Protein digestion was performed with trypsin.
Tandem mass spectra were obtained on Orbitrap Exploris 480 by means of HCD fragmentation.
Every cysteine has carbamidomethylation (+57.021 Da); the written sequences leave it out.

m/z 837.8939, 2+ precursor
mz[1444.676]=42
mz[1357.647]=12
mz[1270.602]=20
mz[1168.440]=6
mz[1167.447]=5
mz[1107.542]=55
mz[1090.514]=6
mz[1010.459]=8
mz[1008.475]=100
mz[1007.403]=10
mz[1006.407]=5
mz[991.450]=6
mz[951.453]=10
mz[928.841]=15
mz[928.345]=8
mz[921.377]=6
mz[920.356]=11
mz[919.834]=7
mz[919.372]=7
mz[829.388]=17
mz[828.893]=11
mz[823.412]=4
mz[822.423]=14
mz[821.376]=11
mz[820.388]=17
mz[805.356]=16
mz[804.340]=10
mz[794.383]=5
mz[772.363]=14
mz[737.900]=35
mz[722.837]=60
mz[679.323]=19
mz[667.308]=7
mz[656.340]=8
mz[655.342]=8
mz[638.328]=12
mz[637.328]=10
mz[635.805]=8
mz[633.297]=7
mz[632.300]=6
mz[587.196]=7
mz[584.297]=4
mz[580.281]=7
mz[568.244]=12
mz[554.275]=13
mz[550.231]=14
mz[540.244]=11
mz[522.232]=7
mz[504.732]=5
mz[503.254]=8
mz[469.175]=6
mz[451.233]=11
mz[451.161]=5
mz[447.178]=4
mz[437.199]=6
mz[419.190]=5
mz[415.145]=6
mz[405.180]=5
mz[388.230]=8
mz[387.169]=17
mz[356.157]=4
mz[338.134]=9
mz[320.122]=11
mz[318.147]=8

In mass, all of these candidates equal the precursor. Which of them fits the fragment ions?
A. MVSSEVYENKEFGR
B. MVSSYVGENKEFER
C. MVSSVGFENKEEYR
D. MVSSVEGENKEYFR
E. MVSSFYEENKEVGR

B, which is MVSSYVGENKEFER. Matches among the b and y ions: 10 for A, 19 for B, 9 for C, 10 for D and 9 for E.

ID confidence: 0.99
Peak assignments: 318.147 b3; 320.122 int(SSY-H2O); 338.134 int(SSY); 387.169 b4-H2O; 405.180 b4; 437.199 int(VSSY); 451.233 y3; 504.732 y8++; 550.231 b5-H2O; 554.275 y9++; 568.244 b5; 580.281 y4; 635.805 y10++; 667.308 b6; 679.323 y11++; 722.837 y12++; 772.363 y13++; 822.423 y6; 828.893 precursor-H2O++; 829.388 precursor-NH3++; 951.453 y7; 991.450 y8-NH3; 1008.475 y8; 1090.514 y9-NH3; 1107.542 y9; 1270.602 y10; 1357.647 y11; 1444.676 y12
Probable second peptide in the scan: TGTNPLAPDSDGDTCSDGDEDVNR/3 at m/z 836.67, with 388.230 y3; 503.254 y4; 632.300 y5; 655.342 b7; 919.372 y8; 1006.407 y9